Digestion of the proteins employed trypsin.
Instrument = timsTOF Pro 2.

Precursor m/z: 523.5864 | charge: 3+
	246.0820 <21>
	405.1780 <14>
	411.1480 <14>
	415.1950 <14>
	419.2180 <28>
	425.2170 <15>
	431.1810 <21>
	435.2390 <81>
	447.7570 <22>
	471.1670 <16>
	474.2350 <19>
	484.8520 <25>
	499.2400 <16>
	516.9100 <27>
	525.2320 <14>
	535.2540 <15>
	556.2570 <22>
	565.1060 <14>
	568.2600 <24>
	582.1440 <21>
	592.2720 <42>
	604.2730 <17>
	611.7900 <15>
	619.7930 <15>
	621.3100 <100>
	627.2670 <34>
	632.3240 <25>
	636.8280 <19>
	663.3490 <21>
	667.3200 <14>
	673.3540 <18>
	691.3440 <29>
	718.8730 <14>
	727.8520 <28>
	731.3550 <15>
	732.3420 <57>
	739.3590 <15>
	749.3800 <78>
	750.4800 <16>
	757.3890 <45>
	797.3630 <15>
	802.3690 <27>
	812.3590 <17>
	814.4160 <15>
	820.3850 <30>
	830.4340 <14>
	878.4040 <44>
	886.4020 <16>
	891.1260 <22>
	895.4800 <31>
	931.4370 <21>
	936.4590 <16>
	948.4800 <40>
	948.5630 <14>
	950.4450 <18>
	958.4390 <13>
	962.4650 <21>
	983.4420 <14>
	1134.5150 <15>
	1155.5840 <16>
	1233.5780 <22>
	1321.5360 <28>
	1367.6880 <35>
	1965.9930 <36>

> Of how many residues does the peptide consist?
13 residues in total.

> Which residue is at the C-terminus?
Arginine, symbol R.

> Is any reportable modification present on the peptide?
Yes, it has oxidation on M4.

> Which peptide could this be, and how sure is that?
SKAM[Oxidation]TGVEQWPYR
Confidence in the match: 0.99

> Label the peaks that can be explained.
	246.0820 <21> n/a
	405.1780 <14> internal M[Oxidation]TGV
	411.1480 <14> n/a
	415.1950 <14> n/a
	419.2180 <28> n/a
	425.2170 <15> n/a
	431.1810 <21> n/a
	435.2390 <81> y3
	447.7570 <22> n/a
	471.1670 <16> n/a
	474.2350 <19> n/a
	484.8520 <25> n/a
	499.2400 <16> n/a
	516.9100 <27> n/a
	525.2320 <14> n/a
	535.2540 <15> b5
	556.2570 <22> n/a
	565.1060 <14> n/a
	568.2600 <24> n/a
	582.1440 <21> n/a
	592.2720 <42> b6
	604.2730 <17> n/a
	611.7900 <15> n/a
	619.7930 <15> n/a
	621.3100 <100> y4
	627.2670 <34> n/a
	632.3240 <25> n/a
	636.8280 <19> n/a
	663.3490 <21> a7
	667.3200 <14> n/a
	673.3540 <18> n/a
	691.3440 <29> b7
	718.8730 <14> n/a
	727.8520 <28> n/a
	731.3550 <15> n/a
	732.3420 <57> y5-NH3
	739.3590 <15> n/a
	749.3800 <78> y5
	750.4800 <16> n/a
	757.3890 <45> n/a
	797.3630 <15> n/a
	802.3690 <27> b8-H2O
	812.3590 <17> n/a
	814.4160 <15> n/a
	820.3850 <30> b8
	830.4340 <14> n/a
	878.4040 <44> y6
	886.4020 <16> n/a
	891.1260 <22> n/a
	895.4800 <31> n/a
	931.4370 <21> b9-NH3
	936.4590 <16> n/a
	948.4800 <40> n/a
	948.5630 <14> n/a
	950.4450 <18> n/a
	958.4390 <13> n/a
	962.4650 <21> n/a
	983.4420 <14> n/a
	1134.5150 <15> b10
	1155.5840 <16> n/a
	1233.5780 <22> n/a
	1321.5360 <28> n/a
	1367.6880 <35> n/a
	1965.9930 <36> n/a

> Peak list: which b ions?
b5, b6, b7, b8 and b10.